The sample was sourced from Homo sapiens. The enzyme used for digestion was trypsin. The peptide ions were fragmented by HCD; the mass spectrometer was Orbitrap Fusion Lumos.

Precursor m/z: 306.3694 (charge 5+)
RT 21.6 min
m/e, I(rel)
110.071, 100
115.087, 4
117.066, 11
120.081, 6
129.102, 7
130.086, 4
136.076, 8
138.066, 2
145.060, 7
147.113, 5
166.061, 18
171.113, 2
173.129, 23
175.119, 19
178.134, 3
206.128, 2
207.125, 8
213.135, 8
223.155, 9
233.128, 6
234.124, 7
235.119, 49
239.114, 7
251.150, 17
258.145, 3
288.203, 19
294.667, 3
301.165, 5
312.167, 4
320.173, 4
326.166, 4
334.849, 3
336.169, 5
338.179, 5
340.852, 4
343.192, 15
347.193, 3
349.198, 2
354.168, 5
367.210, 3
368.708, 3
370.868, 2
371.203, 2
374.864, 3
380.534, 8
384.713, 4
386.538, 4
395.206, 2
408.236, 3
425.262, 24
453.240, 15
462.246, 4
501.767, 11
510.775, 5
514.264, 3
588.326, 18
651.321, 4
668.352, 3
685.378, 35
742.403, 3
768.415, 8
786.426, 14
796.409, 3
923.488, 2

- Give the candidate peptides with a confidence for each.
  LGSLHPHTPYHIR
Match probability: 0.99

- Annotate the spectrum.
  immonium H at 110.071; int. GS-28 at 117.066; immonium Y at 136.076; int. GS at 145.060; b2 at 171.113; y1 at 175.119; int. HP-28 at 207.125; y3^2 at 213.135; int. LH-28 at 223.155; int. HP at 235.119; int. HT at 239.114; int. LH at 251.150; b3 at 258.145; y2 at 288.203; y4^2 at 294.667; int. PHT at 336.169; y8^3 at 340.852; y5^2 at 343.192; y6-18^2 at 384.713; y9^3 at 386.538; int. GSLH at 395.206; y3-17 at 408.236; y3 at 425.262; y11^3 at 453.240; y7^2 at 462.246; y8-18^2 at 501.767; y8^2 at 510.775; y4 at 588.326; y5-17 at 668.352; y5 at 685.378; b7 at 742.403; y6-18 at 768.415; y6 at 786.426; y7 at 923.488

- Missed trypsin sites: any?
  The peptide contains none.